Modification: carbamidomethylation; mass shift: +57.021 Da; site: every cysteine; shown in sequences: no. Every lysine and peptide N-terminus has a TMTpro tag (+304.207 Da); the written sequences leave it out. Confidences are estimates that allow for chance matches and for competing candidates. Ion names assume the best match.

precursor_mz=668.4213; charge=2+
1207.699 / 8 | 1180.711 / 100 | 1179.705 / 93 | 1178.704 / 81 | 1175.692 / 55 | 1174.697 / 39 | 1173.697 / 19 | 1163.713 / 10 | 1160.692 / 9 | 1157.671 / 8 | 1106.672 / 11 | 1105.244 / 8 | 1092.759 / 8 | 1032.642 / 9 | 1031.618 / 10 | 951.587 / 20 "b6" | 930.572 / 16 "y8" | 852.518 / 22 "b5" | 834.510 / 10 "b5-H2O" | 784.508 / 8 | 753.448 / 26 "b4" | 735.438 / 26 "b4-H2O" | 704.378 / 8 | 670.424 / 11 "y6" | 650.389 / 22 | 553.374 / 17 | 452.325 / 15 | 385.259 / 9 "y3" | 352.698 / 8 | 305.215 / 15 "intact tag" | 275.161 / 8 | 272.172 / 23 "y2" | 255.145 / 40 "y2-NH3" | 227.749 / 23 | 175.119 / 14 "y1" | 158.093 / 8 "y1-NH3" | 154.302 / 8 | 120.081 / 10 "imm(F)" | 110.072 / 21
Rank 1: TFLSVVLPR
Est. probability: 0.99
Modified residues: only the fixed ones
Measured neutral mass: 1334.828 Da
Order not fixed by the main ion series: F2-L3

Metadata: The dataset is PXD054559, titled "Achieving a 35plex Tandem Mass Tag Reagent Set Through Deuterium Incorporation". Source organism: Homo sapiens. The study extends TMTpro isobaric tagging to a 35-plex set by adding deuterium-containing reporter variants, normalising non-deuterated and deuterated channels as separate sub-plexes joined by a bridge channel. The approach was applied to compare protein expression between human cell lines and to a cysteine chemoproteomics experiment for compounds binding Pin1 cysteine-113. Experimental condition: material: cells. Proteolysis was carried out with trypsin. The data were collected using HCD fragmentation.